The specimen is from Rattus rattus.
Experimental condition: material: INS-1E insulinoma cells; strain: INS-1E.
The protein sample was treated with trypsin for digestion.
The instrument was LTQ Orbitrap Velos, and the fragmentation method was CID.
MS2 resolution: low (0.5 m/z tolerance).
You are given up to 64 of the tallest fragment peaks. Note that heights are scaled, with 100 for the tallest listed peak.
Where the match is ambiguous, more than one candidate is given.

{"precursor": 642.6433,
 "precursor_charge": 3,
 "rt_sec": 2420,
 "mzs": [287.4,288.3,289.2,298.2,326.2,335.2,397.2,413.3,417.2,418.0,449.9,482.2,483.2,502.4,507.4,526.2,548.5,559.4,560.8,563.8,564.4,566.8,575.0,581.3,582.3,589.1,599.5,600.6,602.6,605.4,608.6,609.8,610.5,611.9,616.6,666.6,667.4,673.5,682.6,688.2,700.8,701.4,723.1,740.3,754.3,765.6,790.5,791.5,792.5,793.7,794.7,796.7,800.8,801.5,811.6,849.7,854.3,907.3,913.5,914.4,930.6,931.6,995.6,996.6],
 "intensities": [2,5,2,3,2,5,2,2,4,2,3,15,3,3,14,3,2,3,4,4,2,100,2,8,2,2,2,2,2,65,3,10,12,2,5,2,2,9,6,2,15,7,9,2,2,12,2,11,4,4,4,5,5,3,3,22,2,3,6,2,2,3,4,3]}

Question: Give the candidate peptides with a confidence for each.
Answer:
- [+42.0106]-ADPAEC[+57.0215]NIK[+304.2054]VM[+15.9949]C[+57.0215]R | 0.99

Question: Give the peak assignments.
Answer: {"298.2": "a3+", "335.2": "y2+", "397.2": "b4+", "482.2": "y3+", "483.2": "y3+ iso1", "507.4": "y5++", "526.2": "b5+", "566.8": "y11+++", "581.3": "y4+", "582.3": "y4+ iso1", "605.4": "y12+++", "673.5": "b9++", "700.8": "y8++", "723.1": "b10++", "765.6": "y9++", "796.7": "b11++", "849.7": "y11++", "913.5": "b8+", "914.4": "b8+ iso1", "995.6": "y5-H2O+"}

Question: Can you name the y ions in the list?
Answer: y2, y3, y4, y5, y8, y9, y11 and y12.

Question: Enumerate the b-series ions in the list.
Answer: b4, b5, b8, b9, b10 and b11.